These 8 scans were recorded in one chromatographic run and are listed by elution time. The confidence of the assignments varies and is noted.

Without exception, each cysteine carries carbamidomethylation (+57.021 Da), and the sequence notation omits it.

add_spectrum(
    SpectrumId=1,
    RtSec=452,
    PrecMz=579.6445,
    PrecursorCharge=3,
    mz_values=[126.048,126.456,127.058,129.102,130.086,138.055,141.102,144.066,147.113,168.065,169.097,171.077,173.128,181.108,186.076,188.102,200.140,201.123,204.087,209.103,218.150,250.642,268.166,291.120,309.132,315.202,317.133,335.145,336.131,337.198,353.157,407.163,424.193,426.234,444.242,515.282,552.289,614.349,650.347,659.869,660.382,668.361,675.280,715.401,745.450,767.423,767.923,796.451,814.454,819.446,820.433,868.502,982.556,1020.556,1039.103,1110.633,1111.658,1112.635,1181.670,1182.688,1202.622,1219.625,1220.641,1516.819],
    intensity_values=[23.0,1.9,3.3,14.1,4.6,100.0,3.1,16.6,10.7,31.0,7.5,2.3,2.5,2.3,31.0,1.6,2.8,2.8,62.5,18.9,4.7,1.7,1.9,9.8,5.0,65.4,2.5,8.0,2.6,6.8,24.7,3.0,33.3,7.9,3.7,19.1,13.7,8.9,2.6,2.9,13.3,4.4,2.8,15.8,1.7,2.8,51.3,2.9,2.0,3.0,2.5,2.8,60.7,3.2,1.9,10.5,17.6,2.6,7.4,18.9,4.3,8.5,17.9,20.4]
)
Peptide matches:
1. NTHAKPAVTVAEPAK plus O-linked sugar of composition HexNAc1 (+203.079 Da), site not determined | 90%
Peak annotations:
129.102	y1-H2O
130.086	y1-NH3
138.055	HexNAc fragment oxonium
141.102	int. PA-CO
144.066	HexNAc fragment oxonium
147.113	y1
168.065	HexNAc-2H2O oxonium
169.097	int. PA
181.108	int. HA-CO
186.076	HexNAc-H2O oxonium
188.102	a2
200.140	y2-H2O
201.123	y2-NH3
204.087	HexNAc oxonium
209.103	int. HA
218.150	y2
268.166	int. PAV
315.202	y3
335.145	b3-H2O
336.131	b3-NH3
337.198	int. HAK
353.157	b3
407.163	b4-NH3
424.193	b4
426.234	y4-H2O
444.242	y4
515.282	y5
552.289	b5
614.349	y6
650.347	b13-NH3(2+)
659.869	y13(2+)
715.401	y7
767.423	Y0(2+)
796.451	y8-H2O
814.454	y8
819.446	b8
982.556	y10
1110.633	y11
1181.670	y12
1202.622	b12-NH3
1219.625	b12

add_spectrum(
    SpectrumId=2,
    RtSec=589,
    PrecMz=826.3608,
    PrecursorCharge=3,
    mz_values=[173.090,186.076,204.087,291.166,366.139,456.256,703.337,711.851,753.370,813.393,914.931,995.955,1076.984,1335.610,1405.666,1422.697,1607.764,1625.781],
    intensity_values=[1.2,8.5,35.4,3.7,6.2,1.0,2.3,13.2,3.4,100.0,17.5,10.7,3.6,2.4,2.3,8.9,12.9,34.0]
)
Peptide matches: no peptide assigned

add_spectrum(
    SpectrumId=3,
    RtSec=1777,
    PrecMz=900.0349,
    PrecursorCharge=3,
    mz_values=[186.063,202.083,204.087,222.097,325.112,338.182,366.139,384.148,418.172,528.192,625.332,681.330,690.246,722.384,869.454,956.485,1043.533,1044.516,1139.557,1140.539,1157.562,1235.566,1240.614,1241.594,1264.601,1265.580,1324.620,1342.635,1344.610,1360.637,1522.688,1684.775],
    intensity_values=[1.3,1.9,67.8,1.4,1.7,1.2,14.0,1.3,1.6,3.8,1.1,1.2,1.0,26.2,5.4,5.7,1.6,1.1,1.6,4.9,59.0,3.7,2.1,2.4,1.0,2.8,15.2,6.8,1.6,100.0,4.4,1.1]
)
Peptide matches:
1. N[+1540.5285]SSFPSSIYR | 90%
Peak annotations:
202.083	b2
204.087	HexNAc oxonium
338.182	y2
366.139	HexHexNAc oxonium
418.172	b4-H2O
528.192	Hex2HexNAc oxonium
625.332	y5
722.384	y6
869.454	y7
956.485	y8
1157.562	Y0
1360.637	Y1

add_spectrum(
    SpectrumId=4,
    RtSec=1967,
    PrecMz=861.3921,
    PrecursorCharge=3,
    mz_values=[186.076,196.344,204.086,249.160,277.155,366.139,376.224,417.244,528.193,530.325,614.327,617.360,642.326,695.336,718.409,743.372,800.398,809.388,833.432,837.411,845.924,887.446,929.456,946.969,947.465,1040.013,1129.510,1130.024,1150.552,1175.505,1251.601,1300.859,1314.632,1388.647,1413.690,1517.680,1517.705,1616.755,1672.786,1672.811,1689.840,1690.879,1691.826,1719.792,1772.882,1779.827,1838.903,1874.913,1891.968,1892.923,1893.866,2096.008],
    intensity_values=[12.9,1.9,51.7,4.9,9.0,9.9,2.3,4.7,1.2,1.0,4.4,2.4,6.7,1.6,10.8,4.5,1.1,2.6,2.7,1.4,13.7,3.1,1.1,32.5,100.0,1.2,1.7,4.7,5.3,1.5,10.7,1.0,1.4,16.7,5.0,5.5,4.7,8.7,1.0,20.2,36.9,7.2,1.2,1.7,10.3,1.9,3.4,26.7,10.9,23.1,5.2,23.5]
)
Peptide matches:
1. IYVEHTN[+892.3172]DTSILER | 90%
Peak annotations:
186.076	HexNAc-H2O oxonium
204.086	HexNAc oxonium
249.160	a2
277.155	b2
366.139	HexHexNAc oxonium
376.224	b3
417.244	y3
528.193	Hex2HexNAc oxonium
530.325	y4
614.327	a5
617.360	y5
642.326	b5
718.409	y6
743.372	b6
833.432	y7
929.456	y8-H2O
946.969	Y1(2+)
947.465	y8
1129.510	Y3(2+)
1314.632	y11
1413.690	y12
1689.840	Y0
1892.923	Y1
2096.008	Y2

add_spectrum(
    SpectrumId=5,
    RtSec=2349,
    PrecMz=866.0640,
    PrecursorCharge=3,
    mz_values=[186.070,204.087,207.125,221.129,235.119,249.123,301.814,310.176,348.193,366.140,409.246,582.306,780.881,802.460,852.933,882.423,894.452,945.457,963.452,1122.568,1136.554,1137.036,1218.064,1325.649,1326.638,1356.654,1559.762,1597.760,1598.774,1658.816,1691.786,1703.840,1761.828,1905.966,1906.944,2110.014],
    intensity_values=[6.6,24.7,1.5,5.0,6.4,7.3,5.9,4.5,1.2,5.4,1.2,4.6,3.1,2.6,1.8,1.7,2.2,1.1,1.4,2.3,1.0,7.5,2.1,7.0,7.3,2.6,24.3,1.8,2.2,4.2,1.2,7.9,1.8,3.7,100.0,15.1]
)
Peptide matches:
1. TFVPHPCN[+892.3172]ITQVYK | 90%
Peak annotations:
204.087	HexNAc oxonium
207.125	int. PH-CO
221.129	a2
235.119	int. PH
249.123	b2
310.176	y2
348.193	b3
366.140	HexHexNAc oxonium
409.246	y3
582.306	b5
1122.568	y9
1136.554	Y3(2+)
1356.654	y11
1703.840	Y0
1906.944	Y1
2110.014	Y2

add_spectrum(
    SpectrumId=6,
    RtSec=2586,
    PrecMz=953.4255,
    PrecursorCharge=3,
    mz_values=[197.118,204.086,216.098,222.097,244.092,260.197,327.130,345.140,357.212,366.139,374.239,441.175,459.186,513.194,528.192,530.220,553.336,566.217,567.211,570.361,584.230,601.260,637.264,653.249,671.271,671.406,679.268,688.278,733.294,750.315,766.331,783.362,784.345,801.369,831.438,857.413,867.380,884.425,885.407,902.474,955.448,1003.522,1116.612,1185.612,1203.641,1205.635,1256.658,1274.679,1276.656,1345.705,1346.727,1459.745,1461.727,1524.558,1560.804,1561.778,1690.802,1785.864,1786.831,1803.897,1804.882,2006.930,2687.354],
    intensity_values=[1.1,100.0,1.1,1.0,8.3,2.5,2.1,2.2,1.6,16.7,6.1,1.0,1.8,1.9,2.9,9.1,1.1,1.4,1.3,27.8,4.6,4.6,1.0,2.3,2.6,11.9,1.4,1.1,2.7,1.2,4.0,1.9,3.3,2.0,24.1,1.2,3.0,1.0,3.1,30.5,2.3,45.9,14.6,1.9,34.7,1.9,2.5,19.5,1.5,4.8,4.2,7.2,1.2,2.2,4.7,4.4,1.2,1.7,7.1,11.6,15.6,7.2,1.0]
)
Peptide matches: unidentified

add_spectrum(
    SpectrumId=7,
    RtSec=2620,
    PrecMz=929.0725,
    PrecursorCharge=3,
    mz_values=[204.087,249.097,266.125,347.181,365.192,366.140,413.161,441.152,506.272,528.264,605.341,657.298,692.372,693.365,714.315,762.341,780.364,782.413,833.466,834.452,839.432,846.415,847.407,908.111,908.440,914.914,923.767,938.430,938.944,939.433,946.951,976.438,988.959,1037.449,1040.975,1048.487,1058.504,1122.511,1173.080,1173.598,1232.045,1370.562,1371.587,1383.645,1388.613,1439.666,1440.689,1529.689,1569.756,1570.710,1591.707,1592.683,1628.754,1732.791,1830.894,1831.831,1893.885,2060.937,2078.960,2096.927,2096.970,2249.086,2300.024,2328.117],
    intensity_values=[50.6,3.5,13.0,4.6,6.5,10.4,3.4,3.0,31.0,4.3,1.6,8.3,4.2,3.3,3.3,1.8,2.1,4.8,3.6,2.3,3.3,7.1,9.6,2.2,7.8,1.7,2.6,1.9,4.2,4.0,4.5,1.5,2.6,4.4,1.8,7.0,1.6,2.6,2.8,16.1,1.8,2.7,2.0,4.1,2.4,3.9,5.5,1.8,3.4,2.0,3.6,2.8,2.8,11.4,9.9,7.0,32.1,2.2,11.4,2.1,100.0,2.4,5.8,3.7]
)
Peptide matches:
1. HQVYEGPEN[+892.3172]FSVPAYR | 90%
Peak annotations:
204.087	HexNAc oxonium
249.097	b2-NH3
266.125	b2
347.181	b3-H2O
365.192	b3
366.140	HexHexNAc oxonium
506.272	y4
605.341	y5
657.298	b5
692.372	y6
714.315	b6
839.432	y7
946.951	Y0(2+)
1048.487	Y1(2+)

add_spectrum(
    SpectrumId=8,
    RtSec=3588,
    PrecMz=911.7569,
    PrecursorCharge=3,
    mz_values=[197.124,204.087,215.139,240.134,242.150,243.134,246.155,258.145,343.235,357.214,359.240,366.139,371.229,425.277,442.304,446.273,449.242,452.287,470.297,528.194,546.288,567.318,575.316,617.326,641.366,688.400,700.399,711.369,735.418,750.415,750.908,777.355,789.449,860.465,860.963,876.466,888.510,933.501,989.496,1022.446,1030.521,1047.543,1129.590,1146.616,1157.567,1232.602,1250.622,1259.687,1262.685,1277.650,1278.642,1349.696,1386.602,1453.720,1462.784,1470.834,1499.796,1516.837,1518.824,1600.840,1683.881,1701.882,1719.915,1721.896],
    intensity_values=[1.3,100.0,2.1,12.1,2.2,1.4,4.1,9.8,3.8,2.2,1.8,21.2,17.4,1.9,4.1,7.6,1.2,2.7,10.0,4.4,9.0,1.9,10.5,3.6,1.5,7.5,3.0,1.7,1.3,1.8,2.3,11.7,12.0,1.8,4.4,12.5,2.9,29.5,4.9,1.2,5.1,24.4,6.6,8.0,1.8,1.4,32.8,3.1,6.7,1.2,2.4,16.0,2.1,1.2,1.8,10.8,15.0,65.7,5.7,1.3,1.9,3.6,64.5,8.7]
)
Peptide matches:
1. GSLLVNGSTLESLAR carrying about 1216 Da of N-glycan of unsettled composition | 90%
Peak annotations:
204.087	HexNAc oxonium
215.139	int. TL
240.134	b3-H2O
243.134	int. LE
246.155	y2
258.145	b3
343.235	a4
359.240	y3
366.139	HexHexNAc oxonium
371.229	b4
442.304	a5
446.273	y4
452.287	b5-H2O
470.297	b5
528.194	Hex2HexNAc oxonium
567.318	b6-NH3
575.316	y5
641.366	b7
688.400	y6
711.369	b8-NH3
789.449	y7
860.465	Y1(2+)
933.501	y9
1030.521	y10-NH3
1047.543	y10
1129.590	y11-NH3
1146.616	y11
1259.687	y12
1516.837	Y0
1719.915	Y1

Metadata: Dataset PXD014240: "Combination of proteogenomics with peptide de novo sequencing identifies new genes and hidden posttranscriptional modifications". Organism of origin: Sordaria macrospora. Recorded for this sample: strain: R19027 (wild type); genotype: wild type; genome: PRJNA391581; material: mycelium; time: 7 days; medium: BMM liquid medium; method: trypsin digestion, pH 8. The protease used was trypsin.